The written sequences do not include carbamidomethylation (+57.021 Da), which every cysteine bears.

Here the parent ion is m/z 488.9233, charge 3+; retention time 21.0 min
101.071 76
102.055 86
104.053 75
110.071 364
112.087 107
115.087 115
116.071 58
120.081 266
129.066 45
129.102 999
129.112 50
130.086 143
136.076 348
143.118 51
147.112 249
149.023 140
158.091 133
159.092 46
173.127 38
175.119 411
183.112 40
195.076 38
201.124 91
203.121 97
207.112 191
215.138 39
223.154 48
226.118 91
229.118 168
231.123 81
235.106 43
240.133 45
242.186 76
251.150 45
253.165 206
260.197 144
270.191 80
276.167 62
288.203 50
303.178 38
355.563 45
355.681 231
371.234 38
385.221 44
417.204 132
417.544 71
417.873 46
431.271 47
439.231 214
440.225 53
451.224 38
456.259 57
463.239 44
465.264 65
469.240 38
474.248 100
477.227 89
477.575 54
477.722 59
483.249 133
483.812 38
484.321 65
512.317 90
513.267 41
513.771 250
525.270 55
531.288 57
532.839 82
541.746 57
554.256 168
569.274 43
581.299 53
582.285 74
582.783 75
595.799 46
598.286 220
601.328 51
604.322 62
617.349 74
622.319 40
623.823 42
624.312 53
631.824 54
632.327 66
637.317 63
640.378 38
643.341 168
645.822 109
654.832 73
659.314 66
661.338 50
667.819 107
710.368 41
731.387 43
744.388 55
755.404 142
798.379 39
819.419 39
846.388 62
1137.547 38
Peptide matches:
1. IRLEQDRDYTR - 0.99
Mods: none; Backbone bonds with an ion: 9 of 10; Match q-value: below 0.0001; Neutral mass: 1463.748 Da
Fragment ions: 175.119 y1, 136.076 imm. Y, 513.771 b8++, 355.681 y5++, 598.286 y9++, 439.231 y3, 253.165 b2-NH3, 554.256 y4, 755.404 b6, 158.091 y1-NH3, 483.249 precursor-NH3+++, 645.822 b10++, 667.819 y10-NH3++, 112.087 imm. R-NH3, 512.317 b4, 477.227 y7++, 102.055 imm. E, 270.191 b2, 101.071 imm. Q, 484.321 a4, 637.317 b10-NH3++, 276.167 y2, 456.259 b7++, 541.746 y8++, 129.112 imm. R, 710.368 y5, 640.378 b5

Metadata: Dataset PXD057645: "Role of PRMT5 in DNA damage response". Sample source (organism): Homo sapiens. Sample details: treatment: untreated. The protease here was trypsin. Recorded with HCD fragmentation (instrument: Orbitrap Exploris 240).